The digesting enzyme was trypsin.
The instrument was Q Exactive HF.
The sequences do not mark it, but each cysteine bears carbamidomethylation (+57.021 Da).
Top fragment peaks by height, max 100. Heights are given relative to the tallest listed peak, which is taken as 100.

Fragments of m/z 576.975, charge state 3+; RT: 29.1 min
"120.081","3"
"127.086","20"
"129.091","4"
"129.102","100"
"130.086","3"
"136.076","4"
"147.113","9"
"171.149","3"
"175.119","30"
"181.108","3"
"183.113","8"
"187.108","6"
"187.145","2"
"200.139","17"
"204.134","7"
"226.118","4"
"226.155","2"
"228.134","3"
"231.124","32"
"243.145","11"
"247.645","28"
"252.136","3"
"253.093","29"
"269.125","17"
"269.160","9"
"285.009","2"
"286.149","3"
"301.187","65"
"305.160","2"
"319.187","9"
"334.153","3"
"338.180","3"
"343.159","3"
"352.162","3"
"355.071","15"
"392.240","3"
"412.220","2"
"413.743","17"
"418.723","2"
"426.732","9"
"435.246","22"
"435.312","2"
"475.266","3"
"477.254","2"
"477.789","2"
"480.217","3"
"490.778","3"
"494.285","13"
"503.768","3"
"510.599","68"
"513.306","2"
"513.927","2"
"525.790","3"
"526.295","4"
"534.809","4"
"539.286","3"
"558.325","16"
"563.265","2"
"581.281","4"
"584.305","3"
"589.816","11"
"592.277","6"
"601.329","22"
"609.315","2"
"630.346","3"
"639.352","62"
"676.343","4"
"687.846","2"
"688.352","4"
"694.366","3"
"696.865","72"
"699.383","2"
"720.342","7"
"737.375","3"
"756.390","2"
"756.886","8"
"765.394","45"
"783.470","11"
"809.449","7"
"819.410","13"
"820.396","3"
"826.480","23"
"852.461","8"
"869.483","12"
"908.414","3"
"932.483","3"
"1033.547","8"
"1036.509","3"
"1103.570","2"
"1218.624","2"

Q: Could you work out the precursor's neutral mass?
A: 1727.903 Da, from (m/z − 1.00728) × 3.

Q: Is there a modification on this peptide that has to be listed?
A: None.

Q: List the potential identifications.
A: AKHDVQTIVQDYRR [99%]

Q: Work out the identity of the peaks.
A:
m/z 136.076: Y immonium
m/z 175.119: y1
m/z 183.113: b2-NH3
m/z 200.139: b2
m/z 247.645: y3++
m/z 305.160: y4++
m/z 319.187: b3-H2O
m/z 343.159: internal DVQ
m/z 352.162: internal HDV
m/z 418.723: y6++
m/z 475.266: y7++
m/z 477.254: y3-NH3
m/z 494.285: y3
m/z 510.599: y12+++
m/z 525.790: y8++
m/z 589.816: y9++
m/z 592.277: y4-NH3
m/z 609.315: y4
m/z 630.346: y10-H2O++
m/z 639.352: y10++
m/z 688.352: y11-NH3++
m/z 696.865: y11++
m/z 720.342: y5-NH3
m/z 737.375: y5
m/z 756.390: y12-H2O++
m/z 756.886: y12-NH3++
m/z 765.394: y12++
m/z 819.410: y6-NH3
m/z 1033.547: y8-NH3
m/z 1218.624: b11-NH3